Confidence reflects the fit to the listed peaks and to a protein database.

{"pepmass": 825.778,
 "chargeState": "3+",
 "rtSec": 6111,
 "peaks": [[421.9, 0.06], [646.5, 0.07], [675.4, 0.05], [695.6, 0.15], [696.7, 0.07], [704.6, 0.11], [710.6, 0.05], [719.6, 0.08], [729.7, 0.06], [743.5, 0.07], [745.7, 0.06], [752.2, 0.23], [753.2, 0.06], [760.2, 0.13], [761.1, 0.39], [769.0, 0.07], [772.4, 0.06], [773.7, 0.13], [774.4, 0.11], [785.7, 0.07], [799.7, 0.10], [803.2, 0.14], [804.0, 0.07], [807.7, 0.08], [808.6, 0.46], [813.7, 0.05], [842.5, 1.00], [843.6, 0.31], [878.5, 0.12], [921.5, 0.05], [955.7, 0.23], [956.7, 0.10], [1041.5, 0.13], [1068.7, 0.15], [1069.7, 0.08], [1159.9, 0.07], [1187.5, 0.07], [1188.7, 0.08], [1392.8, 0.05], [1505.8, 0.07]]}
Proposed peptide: KIGM[Oxidation]TQVFGENGELIPVTVVEAK
Probability correct: 0.90
Could also be: -
Mods: oxidation on M4
Formula: C110H183N27O35S
Calculated monoisotopic mass: 2474.3091 Da
Explained intensity: 67%
Bond coverage: 8 of 22
Protein's organism: Staphylococcus aureus
Measured neutral mass: 2474.312 Da
Residues whose order the peaks leave open: K1-Q6, G9-E13, T18-K23
Fragment ions:
646.5  y6
745.7  y7
842.5  y8
421.9  y8++
955.7  y9
1068.7  y10
675.4  b6
774.4  b7
921.5  b8
704.6  b13++
761.1  b14++
769.0  y15-H2O++
695.6  b13-H2O++
752.2  b14-H2O++
808.6  b15-H2O++
843.6  y8 iso1
956.7  y9 iso1
1069.7  y10 iso1

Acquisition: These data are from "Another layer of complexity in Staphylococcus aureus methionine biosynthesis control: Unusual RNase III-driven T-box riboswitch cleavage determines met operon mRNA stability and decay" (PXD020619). Organism: Staphylococcus aureus subsp. aureus str. Newman. For digestion, trypsin was used. Fragmentation technique: CID. Fragment tolerance: 0.5 m/z.